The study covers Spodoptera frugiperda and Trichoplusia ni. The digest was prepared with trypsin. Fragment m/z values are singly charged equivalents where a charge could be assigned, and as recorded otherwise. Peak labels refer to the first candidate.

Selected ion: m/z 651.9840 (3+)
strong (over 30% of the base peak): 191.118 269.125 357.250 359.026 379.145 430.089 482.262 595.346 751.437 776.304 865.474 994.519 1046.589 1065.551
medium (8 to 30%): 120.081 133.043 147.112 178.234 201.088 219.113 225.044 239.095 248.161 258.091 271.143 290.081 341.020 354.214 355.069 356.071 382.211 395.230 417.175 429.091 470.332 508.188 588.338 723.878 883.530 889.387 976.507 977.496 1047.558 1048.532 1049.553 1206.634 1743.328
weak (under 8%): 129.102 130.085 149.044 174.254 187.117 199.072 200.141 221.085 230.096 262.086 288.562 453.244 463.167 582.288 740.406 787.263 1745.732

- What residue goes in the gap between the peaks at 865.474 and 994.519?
  The residue matching the gap of 129.045 is glutamate (E), residue mass 129.043.

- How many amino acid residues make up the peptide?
  Residue count: 18.

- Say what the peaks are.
    147.112 y1
  248.161 y2
  395.230 y3
  482.262 y4
  595.346 y5
  751.437 y7
  865.474 y8
  994.519 y9
  1065.551 y10
  723.878 y14^2
  219.113 b2
  379.145 b3
  508.188 b4
  776.304 b7
  889.387 b8
  129.102 y1-H2O
  130.085 y1-NH3
  976.507 y9-H2O
  977.496 y9-NH3
  1047.558 y10-H2O
  1048.532 y10-NH3
  191.118 a2
  201.088 internal AE
  262.086 internal C(cam)E-CO
  269.125 internal PGN
  271.143 internal NGV
  290.081 internal C(cam)E
  382.211 internal PGNI
  453.244 internal PGNIA
  582.288 internal PGNIAE
  120.081 imm(F)
  133.043 imm(C(cam))

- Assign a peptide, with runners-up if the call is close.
  AFC(cam)EPGNIAENGVLSFTK
Reliability: confident, 99%

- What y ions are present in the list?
  y1, y2, y3, y4, y5, y7, y8, y9, y10 and y14.

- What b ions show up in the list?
  b2, b3, b4, b7 and b8.

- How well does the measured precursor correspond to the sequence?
  The calculated value is m/z 651.9840, and the resulting error is 0.0 ppm.